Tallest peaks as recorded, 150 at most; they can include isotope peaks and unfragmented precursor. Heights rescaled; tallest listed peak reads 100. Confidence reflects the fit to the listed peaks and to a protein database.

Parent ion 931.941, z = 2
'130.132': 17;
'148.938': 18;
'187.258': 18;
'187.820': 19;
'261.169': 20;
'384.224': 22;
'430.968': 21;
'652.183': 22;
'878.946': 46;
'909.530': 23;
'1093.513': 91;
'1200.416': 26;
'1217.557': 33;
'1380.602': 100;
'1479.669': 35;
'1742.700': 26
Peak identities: [(1093.513, "y(9)"), (1380.602, "y(12)"), (1479.669, "y(13)"), (384.224, "b(4)")]
Peptide: IAAQVGDDPC(cam)C(cam)VYIGPK 60%
Precursor neutral mass: 1861.867 Da

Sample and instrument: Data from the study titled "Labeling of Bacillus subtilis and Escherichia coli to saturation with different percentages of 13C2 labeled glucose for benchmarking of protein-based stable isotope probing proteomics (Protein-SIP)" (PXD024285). Organisms in this study: Escherichia coli and Bacillus subtilis subsp. subtilis 6051-HGW. Sample conditions: strain: ATCC 6051; material: cells; medium: Bacillus minimal medium with glucose; treatment: glucose-2-13C labeling; dose: 0% 13C2 glucose (natural abundance). The peptides result from digestion with trypsin. Run on Q Exactive Plus, fragmented with HCD.